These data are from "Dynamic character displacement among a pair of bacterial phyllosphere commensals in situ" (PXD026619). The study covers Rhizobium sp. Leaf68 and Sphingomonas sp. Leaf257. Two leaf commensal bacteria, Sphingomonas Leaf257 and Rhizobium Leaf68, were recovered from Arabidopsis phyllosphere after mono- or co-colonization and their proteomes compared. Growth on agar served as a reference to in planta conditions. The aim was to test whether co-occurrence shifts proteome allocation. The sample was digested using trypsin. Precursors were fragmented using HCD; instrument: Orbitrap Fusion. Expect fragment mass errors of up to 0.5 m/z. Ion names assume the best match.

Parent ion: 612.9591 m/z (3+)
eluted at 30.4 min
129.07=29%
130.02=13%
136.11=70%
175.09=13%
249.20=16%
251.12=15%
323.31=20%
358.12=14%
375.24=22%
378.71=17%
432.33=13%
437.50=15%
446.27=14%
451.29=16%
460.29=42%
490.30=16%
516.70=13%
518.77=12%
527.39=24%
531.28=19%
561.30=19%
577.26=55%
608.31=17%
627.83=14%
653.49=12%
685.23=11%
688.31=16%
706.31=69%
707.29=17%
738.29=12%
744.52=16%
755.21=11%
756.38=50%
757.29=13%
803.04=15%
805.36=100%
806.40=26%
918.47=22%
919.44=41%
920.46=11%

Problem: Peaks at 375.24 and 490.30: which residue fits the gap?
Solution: The residue mass of aspartate (D) is 115.03, which matches the gap of 115.06.

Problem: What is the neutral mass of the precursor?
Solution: A neutral mass of 1835.855 Da follows from (m/z − 1.00728) × 3.

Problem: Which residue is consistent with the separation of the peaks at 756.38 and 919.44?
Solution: A gap of 163.06 fits tyrosine (Y), residue mass 163.06.

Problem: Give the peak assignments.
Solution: 136.11 [imm(Y)], 375.24 [y4], 378.71 [b7^2], 490.30 [y5], 516.70 [b9^2], 531.28 [b5], 577.26 [y6], 688.31 [y7-H2O], 706.31 [y7], 707.29 [y7+i], 738.29 [b7-H2O], 756.38 [b7], 757.29 [b7+i], 805.36 [y8], 806.40 [y8+i], 918.47 [y9], 919.44 [b8], 920.46 [b8+i]

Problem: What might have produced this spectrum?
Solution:
#1 ASKDEPQYIVESDNGGK	99%

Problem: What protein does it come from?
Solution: DUF2945 domain-containing protein (HKX05_07445, A0A147JB83, Sphingomonas sanguinis), residues 40 to 56; it is shared, with other genes numbering 2.

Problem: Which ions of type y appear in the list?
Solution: y4, y5, y6, y7, y8 and y9.